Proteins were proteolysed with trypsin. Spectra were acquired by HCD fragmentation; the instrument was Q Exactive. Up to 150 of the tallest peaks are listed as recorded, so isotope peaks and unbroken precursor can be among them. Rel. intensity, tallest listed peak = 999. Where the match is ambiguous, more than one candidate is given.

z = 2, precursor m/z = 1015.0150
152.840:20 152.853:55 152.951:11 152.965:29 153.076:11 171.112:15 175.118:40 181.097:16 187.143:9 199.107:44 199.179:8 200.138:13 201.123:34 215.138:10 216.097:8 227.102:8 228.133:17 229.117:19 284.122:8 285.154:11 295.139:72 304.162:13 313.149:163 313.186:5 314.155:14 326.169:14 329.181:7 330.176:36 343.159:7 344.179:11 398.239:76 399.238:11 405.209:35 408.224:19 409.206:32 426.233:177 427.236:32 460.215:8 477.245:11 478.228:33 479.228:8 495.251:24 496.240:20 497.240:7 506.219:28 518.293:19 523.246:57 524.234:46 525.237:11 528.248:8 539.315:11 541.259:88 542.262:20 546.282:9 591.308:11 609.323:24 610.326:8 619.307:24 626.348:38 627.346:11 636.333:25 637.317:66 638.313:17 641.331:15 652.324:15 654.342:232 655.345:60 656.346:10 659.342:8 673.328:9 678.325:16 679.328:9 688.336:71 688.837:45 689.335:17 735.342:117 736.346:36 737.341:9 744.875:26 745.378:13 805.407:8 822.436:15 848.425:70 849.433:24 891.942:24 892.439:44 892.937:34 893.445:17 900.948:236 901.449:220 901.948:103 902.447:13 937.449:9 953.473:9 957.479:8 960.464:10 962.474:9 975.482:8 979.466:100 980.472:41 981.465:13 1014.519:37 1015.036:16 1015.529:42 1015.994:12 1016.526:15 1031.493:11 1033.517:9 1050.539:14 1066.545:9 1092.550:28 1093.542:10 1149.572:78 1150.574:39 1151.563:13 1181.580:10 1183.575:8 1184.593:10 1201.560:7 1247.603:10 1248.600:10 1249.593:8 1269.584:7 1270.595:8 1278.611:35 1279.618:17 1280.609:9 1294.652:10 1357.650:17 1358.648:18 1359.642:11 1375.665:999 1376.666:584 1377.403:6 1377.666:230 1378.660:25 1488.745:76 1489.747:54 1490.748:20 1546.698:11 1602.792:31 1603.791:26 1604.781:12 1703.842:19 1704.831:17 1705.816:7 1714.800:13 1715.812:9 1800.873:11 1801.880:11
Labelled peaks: 175.118 (y1 +R); 304.162 (y2 +E); 405.209 (y3 +T); 518.293 (y4 +I); 678.325 (y5 +C(cam)); 735.342 (y6 +G); 848.425 (y7 +L); 979.466 (y8 +M); 1092.550 (y9 +L); 1149.572 (y10 +G); 1278.611 (y11 +E); 1375.665 (y12 +P); 688.336 (y12^2); 1488.745 (y13 +L); 744.875 (y13^2); 1602.792 (y14 +N); 1703.842 (y15 +T); 900.948 (y16^2 +P); 229.117 (b2 +DL); 326.169 (b3 +P); 541.259 (b5 +TN); 654.342 (b6 +L); 937.449 (b9 +PEG); 1050.539 (b10 +L); 1181.580 (b11 +M); 1357.650 (y12-18); 1358.648 (y12-17); 891.942 (y16-18^2); 892.439 (y16-17^2); 409.206 (b4-18); 523.246 (b5-18); 524.234 (b5-17); 636.333 (b6-18); 637.317 (b6-17); 1033.517 (b10-17); 201.123 (a2); 626.348 (a6); 171.112 (internal-GL); 181.097 (internal-PT-18); 187.143 (internal-IT-28); 199.107 (internal-PT); 200.138 (internal-NL-28); 215.138 (internal-IT); 216.097 (internal-TN); 227.102 (internal-PE); 228.133 (internal-NL); 284.122 (internal-PEG); 295.139 (internal-PTN-18); 313.149 (internal-PTN); 329.181 (internal-TNL); 344.179 (internal-ITE); 426.233 (internal-LPTN); 528.248 (internal-PEGLM); 641.331 (internal-PEGLML); 652.324 (internal-PTNLPE); 314.155 (internal-PTN+i); 427.236 (internal-LPTN+i); 525.237 (b5-17+i); 542.262 (b5+i); 627.346 (a6+i); 655.345 (b6+i); 656.346 (b6+2i); 679.328 (y5+i); 688.837 (y12^2+i); 689.335 (y12^2+2i); 736.346 (y6+i); 745.378 (y13^2+i); 849.433 (y7+i); 892.937 (y16-17^2+i); 893.445 (y16-17^2+2i); 901.449 (y16^2+i); 901.948 (y16^2+2i); 902.447 (y16^2+3i); 980.472 (y8+i); 1150.574 (y10+i); 1279.618 (y11+i); 1359.642 (y12-17+i); 1376.666 (y12+i); 1377.666 (y12+2i); 1378.660 (y12+3i); 1489.747 (y13+i); 1490.748 (y13+2i); 1603.791 (y14+i); 1604.781 (y14+2i); 1704.831 (y15+i)
Peptide: DLPTNLPEGLMLGC(cam)ITER
ID confidence: probable
Calculated mass: 2028.0020 Da | Precursor error: +6.6 ppm | Matched intensity: 84% | Cleavages seen: 16 of 17 | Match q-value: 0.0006 | Order not shown by the fragments: D1-L2